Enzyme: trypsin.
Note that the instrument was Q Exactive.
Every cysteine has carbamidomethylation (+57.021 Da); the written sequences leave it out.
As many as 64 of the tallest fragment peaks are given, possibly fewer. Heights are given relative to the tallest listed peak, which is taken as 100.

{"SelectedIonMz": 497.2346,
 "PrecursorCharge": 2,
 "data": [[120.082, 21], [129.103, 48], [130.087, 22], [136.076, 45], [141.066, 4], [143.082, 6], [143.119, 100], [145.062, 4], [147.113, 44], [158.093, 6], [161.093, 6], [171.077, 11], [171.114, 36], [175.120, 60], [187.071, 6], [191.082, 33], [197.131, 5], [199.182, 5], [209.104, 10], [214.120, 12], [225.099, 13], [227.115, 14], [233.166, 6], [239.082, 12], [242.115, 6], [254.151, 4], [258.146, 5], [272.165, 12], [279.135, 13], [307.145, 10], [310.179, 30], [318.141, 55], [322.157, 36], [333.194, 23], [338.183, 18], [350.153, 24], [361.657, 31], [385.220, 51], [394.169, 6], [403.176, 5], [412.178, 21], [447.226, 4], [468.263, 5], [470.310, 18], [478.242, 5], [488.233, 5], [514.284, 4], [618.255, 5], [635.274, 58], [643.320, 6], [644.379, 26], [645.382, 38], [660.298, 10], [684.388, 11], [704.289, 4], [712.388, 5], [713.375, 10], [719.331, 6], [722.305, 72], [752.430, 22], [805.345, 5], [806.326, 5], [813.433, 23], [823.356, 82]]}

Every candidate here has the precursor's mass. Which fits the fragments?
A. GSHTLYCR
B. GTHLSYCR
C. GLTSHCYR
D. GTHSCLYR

Answer: C
The counts of b and y ions that match are 2 for A, 1 for B, 10 for C and 2 for D.

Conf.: firm, 99%
Marked peaks:
175.12 → y1
338.18 → y2
635.27 → y4
318.14 → y4++
722.31 → y5
361.66 → y5++
823.36 → y6
412.18 → y6++
171.11 → b2
272.17 → b3
158.09 → y1-NH3
618.26 → y4-NH3
704.29 → y5-H2O
805.35 → y6-H2O
806.33 → y6-NH3
403.18 → y6-H2O++
254.15 → b3-H2O
478.24 → b5-H2O
143.12 → a2
488.23 → p-H2O++
225.10 → internal-SH
136.08 → imm(Y)